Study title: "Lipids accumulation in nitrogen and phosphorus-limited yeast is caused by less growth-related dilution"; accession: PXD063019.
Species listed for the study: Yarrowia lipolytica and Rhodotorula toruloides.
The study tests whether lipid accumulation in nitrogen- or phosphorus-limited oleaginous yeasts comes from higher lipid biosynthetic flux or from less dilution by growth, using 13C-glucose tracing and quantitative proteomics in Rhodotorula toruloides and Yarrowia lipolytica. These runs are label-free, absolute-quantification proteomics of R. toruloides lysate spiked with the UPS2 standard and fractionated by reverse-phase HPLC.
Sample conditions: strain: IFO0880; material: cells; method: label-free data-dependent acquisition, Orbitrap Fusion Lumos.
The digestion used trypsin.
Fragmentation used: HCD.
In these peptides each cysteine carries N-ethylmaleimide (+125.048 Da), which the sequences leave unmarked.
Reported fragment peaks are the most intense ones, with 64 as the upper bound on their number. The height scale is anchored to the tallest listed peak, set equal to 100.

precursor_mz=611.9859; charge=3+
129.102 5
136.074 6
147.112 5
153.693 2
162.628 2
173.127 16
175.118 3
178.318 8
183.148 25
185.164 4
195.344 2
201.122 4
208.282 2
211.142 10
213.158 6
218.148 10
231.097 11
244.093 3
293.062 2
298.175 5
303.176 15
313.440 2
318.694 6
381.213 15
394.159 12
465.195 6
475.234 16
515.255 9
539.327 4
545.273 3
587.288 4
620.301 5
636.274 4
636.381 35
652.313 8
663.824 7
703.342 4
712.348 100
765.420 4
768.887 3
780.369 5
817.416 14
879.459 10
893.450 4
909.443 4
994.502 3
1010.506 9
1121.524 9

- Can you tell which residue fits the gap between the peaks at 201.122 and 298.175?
  Gap: 97.053 | Match: proline (P) | Residue mass: 97.053

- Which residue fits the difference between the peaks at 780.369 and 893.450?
  Observed 113.081, residue mass 113.084, matched to leucine or isoleucine (L/I).

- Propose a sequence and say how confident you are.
  SLPIPSSSATLQHPDQR
Confidence in the match: confident, 99%

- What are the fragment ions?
  712.348 y13++; 183.148 LP-CO internal; 173.127 a2; 303.176 y2; 817.416 y15++; 211.142 LP internal; 515.255 y4; 652.313 y5; 663.824 y12++; 620.301 y11++; 780.369 y6; 298.175 b3; 703.342 y13-H2O++; 201.122 b2; 893.450 y7; 768.887 y14++; 994.502 y8; 244.093 DQ internal; 175.118 y1